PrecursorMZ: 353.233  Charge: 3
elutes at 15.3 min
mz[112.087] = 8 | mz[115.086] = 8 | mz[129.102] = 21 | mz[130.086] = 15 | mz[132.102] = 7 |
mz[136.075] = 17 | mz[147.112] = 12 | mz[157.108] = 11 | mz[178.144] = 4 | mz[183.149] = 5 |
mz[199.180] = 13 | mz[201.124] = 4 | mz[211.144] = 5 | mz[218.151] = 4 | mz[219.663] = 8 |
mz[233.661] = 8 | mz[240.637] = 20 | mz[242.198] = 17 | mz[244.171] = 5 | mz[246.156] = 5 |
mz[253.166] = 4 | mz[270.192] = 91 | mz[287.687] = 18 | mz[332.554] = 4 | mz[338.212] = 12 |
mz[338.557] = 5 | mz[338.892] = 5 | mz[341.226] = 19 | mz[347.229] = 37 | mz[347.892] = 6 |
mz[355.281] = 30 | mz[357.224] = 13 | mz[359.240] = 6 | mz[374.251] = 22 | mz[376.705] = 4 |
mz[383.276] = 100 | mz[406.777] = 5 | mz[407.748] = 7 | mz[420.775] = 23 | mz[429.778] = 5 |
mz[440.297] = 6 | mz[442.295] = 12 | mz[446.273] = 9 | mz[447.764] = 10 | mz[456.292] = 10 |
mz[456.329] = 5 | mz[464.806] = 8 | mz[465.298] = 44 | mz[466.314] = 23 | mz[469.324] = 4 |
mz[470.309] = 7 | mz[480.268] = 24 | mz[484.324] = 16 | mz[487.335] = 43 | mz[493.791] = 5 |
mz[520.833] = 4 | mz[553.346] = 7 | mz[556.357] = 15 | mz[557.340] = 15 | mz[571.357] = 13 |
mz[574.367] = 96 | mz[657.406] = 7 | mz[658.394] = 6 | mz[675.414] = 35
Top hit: RLLTSLRAK
Conf.: very strong
Modifications: none
Molecular formula: C46H88N16O12
Calculated monoisotopic mass: 1056.6768 Da
Backbone bonds with an ion: 7 of 8
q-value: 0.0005
Species: Homo sapiens
Observed mass: 1056.677 Da
Assignments:
m/z 112.09: imm. R-NH3
m/z 129.10: y(1)-H2O
m/z 130.09: y(1)-NH3
m/z 147.11: y(1)
m/z 201.12: y(2)-NH3
m/z 218.15: y(2)
m/z 233.66: b(4)-H2O++
m/z 242.20: a(2)
m/z 244.17: y(4)++
m/z 253.17: b(2)-NH3
m/z 270.19: b(2)
m/z 287.69: y(5)++
m/z 338.21: y(6)++
m/z 347.23: precursor-H2O+++
m/z 355.28: a(3)
m/z 357.22: y(3)-NH3
m/z 374.25: y(3)
m/z 383.28: b(3)
m/z 420.78: b(7)++
m/z 442.30: y(8)-H2O++
m/z 456.29: b(8)++
m/z 456.33: a(4)
m/z 466.31: b(4)-H2O
m/z 469.32: y(4)-H2O
m/z 470.31: y(4)-NH3
m/z 484.32: b(4)
m/z 487.34: y(4)
m/z 553.35: b(5)-H2O
m/z 556.36: y(5)-H2O
m/z 557.34: y(5)-NH3
m/z 571.36: b(5)
m/z 574.37: y(5)
m/z 657.41: y(6)-H2O
m/z 658.39: y(6)-NH3
m/z 675.41: y(6)

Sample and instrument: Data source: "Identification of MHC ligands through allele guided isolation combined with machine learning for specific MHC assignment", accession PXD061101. Sample from Homo sapiens. Experimental condition: strain: LP-1; material: cell line MHC class I immunopeptides; extract: 35% acetonitrile C18 elution. Note that the peptides were measured with no protease digestion. MS2 spectra: HCD, acquired on Q Exactive.